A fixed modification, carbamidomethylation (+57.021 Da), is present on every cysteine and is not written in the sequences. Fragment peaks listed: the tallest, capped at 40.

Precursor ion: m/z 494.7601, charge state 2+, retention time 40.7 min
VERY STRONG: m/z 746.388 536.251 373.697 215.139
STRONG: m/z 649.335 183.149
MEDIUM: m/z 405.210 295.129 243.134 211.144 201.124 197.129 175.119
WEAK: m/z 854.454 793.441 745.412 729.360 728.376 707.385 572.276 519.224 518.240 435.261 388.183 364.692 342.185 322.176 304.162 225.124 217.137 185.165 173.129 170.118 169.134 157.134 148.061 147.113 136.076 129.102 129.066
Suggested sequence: EIPLMTER
Est. probability: 99%
Mods: none
Molecular formula: C42H73N11O14S
Mass error: -0.3 ppm
Cleavages seen: 6 of 7
Order not shown by the fragments: E1-I2
Peak labels:
m/z 175.119: y1
m/z 304.162: y2
m/z 405.210: y3
m/z 536.251: y4
m/z 649.335: y5
m/z 746.388: y6
m/z 373.697: y6(2+)
m/z 243.134: b2
m/z 388.183: y3-17
m/z 518.240: y4-18
m/z 519.224: y4-17
m/z 728.376: y6-18
m/z 729.360: y6-17
m/z 364.692: y6-18(2+)
m/z 225.124: b2-18
m/z 322.176: b3-18
m/z 435.261: b4-18
m/z 215.139: a2
m/z 183.149: internal IP-28
m/z 211.144: internal IP
m/z 342.185: internal PLM
m/z 572.276: internal PLMTE

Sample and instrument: Organisms in this study: Sulfurospirillum multivorans and Sulfurospirillum cavolei NBRC 109482. Experimental condition: material: cells; extract: crude extract, short SDS gel cleanup. The protease here was trypsin. Instrument = Orbitrap Fusion; fragmentation = HCD.